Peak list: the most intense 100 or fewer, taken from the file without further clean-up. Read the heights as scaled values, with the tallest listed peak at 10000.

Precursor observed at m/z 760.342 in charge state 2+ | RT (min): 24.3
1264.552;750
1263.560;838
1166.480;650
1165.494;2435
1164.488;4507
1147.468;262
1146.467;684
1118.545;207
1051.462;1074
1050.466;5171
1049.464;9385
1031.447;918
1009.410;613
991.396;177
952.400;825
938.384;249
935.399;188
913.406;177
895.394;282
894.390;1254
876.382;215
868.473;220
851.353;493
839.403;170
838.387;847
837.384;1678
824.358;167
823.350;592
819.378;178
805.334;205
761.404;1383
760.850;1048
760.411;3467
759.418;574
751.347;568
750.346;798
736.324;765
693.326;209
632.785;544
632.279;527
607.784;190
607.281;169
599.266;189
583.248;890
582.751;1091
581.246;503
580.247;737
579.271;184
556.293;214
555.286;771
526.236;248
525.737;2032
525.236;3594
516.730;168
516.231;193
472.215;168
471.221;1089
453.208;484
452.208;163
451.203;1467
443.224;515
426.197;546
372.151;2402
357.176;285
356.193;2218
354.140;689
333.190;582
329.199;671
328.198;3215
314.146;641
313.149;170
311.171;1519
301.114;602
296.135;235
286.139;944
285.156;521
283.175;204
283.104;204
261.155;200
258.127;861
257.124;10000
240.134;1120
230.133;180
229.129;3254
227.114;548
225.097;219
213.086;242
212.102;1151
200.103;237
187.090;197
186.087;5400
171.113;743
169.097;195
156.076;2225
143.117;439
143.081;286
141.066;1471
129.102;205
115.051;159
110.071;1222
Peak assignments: 156.076 y1 +H, 227.114 y2 +A, 314.146 y3 +S, 451.203 y4 +H, 580.247 y5 +E, 693.326 y6 +L, 750.346 y7 +G, 837.384 y8 +S, 1049.464 y10 +PD, 525.236 y10++, 1164.488 y11 +D, 582.751 y11++, 1263.560 y12 +V, 632.279 y12++, 115.051 b2 +GG, 186.087 b3 +A, 257.124 b4 +A, 356.193 b5 +V, 471.221 b6 +D, 296.135 y3-H2O, 819.378 y8-H2O, 1031.447 y10-H2O, 516.231 y10-H2O++, 453.208 b6-H2O, 229.129 a4, 328.198 a5, 443.224 a6, 143.081 internal AA, 143.117 internal AV-CO, 171.113 internal AV, 200.103 internal GAA, 213.086 internal DP, 225.097 internal HS, 286.139 internal AVD, 354.140 internal EHS, 357.176 internal AAVD, 599.266 internal PDSGLE, 110.071 immonium H, 187.090 b3 isotope, 230.133 a4 isotope, 258.127 b4 isotope, 329.199 a5 isotope, 452.208 y4 isotope, 516.730 y10-H2O++ isotope, 525.737 y10++ isotope, 526.236 y10++ 2nd isotope, 581.246 y5 isotope, 583.248 y11++ isotope, 632.785 y12++ isotope, 751.347 y7 isotope, 838.387 y8 isotope, 1050.466 y10 isotope, 1051.462 y10 2nd isotope, 1165.494 y11 isotope
Best hit: GGAAVDPDSGLEHSAH
Estimated probability: 99%
Modifications: none
Formula: C62H94N20O25
Monoisotopic mass: 1518.6699 Da
Share of listed intensity explained: 73%
Cleavages seen: 13 of 15
Source protein: Poly [ADP-ribose] polymerase 1 (PARP1, P09874)
Residues: 529-544
Taxon: Homo sapiens
Precursor neutral mass: 1518.669 Da
Residues whose order the peaks leave open: P7-D8

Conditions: organism=Homo sapiens. Sample details: method: label-free. Fragment ions were generated by HCD.